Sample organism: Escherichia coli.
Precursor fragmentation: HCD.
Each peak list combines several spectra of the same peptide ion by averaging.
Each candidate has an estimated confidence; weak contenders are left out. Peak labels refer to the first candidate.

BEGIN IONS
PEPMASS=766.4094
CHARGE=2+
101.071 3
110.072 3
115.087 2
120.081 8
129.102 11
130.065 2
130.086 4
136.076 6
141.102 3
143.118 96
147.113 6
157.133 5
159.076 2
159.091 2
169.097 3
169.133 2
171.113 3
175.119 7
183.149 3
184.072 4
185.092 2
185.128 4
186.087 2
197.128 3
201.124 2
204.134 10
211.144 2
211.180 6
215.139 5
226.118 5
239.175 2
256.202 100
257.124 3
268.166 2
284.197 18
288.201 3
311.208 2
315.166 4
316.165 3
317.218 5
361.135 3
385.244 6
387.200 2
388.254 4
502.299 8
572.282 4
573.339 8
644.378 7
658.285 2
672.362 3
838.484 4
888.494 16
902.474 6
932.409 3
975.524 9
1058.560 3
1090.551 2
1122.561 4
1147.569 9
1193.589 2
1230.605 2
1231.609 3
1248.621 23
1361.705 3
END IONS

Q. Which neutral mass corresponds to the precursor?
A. By the relation M = (m/z − 1.00728) × 2, M is 1530.804 Da.

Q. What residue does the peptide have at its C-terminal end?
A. Lysine, symbol K.

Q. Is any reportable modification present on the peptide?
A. Yes, it carries carbamidomethylation on the N-terminus.

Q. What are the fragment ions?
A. imm F 120.081; y1-H2O 129.102; y1-NH3 130.086; a1 143.118; y1 147.113; int(AL-CO) 157.133; int(TG) 159.076; b1 171.113; int(SP) 185.092; int(AL) 185.128; int(AN) 186.087; int(LT-H2O) 197.128; y2 204.134; int(LT) 215.139; a2 256.202; int(AAN) 257.124; b2 284.197; int(PFA) 316.165; y3 317.218; int(TGDS) 361.135; b3 385.244; int(PFAA) 387.200; y4 388.254; y5 502.299; int(PFAANA) 572.282; y6 573.339; y7 644.378; y9 888.494; y10 975.524; y11 1090.551; y12 1147.569; y13-H2O 1230.605; y13-H2O isotope 1231.609; y13 1248.621; y14 1361.705

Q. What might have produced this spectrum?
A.
* (cam)-LLTGDSPFAANALGK, 99%

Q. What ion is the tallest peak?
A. m/z 256.202 is assigned as a2, that is, the first 2 residues (LL), charge 1+, minus CO.